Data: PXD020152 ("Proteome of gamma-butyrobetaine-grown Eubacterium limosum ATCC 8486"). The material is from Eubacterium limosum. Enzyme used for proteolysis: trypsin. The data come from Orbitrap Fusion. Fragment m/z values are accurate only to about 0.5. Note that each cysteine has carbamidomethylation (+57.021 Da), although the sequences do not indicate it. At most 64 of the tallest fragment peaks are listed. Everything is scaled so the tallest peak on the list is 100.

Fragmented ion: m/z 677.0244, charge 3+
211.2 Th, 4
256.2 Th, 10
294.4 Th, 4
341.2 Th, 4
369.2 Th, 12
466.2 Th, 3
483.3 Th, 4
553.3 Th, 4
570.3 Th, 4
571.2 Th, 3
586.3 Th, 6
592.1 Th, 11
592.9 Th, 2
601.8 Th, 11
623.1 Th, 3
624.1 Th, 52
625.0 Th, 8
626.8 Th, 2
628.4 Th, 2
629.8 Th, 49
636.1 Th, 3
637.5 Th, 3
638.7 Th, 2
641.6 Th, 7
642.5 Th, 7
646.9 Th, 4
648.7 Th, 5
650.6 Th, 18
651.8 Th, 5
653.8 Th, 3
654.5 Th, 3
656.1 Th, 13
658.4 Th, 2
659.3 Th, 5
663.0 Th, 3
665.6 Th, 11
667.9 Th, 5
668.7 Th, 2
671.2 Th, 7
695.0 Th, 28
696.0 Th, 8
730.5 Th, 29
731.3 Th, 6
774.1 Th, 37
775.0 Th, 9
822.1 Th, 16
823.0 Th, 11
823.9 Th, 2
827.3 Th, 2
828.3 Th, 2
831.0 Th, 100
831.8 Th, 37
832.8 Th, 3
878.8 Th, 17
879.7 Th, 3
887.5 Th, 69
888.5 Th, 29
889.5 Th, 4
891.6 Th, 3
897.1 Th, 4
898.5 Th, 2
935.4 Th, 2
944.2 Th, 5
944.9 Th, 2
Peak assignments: 601.8: y12(2+), 637.5: y13(2+), 695.0: y14(2+), 730.5: y15(2+), 774.1: y16(2+), 831.0: y17(2+), 887.5: y18(2+), 592.1: y18(3+), 944.2: y19(2+), 629.8: y19(3+), 256.2: b3, 369.2: b4, 483.3: b5, 570.3: b6, 827.3: b9, 898.5: b10, 891.6: b19(2+), 822.1: y17-H2O(2+), 878.8: y18-H2O(2+) or y18-NH3(2+)
Peptide: AAILNSAN(deam)AAAANTTAKPETK (probable)
Mods: deamidation on N8 | Molecular formula: C85H145N25O32 | Precursor error: +1.3 ppm | Bond coverage: 10 of 20 | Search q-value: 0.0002 | Source protein: Cell division protein FtsZ (ftsZ, A0AAC9QXG7) | Position in protein: 326-346 | Species: Eubacterium limosum | Stretches of unproven order: A11-E19, T20-K21